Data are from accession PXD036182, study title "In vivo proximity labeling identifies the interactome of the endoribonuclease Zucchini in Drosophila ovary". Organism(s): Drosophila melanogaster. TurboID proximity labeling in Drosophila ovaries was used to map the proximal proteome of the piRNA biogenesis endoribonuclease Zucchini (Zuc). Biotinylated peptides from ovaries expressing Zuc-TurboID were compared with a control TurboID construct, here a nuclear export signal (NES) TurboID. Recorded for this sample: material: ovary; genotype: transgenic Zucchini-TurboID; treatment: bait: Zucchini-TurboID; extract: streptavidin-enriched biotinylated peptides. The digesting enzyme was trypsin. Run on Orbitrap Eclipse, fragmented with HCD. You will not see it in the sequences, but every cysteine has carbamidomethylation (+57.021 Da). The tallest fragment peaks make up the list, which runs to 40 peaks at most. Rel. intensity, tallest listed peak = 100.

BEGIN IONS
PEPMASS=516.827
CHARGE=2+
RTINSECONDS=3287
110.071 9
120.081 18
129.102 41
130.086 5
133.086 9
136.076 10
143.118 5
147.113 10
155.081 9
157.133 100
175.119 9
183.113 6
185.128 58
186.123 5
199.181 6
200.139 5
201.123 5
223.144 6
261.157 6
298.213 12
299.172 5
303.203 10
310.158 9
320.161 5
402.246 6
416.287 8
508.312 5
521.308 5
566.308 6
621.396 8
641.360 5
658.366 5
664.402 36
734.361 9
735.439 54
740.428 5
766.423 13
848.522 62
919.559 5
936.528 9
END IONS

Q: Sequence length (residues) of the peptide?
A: Length: 9 residues.

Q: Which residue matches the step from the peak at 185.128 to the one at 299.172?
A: The spacing comes out at 114.044. That corresponds to asparagine (N), residue mass 114.043.

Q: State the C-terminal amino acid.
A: It is lysine (K).

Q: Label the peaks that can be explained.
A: [(147.113, "y1 +K"), (508.312, "y4 +FTL"), (621.396, "y5 +L"), (848.522, "y7 +NI"), (919.559, "y8 +A"), (185.128, "b2 +LA"), (299.172, "b3 +N"), (129.102, "y1-H2O"), (130.086, "y1-NH3"), (157.133, "a2"), (120.081, "immonium F")]

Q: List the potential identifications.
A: LANILFTLK 0.99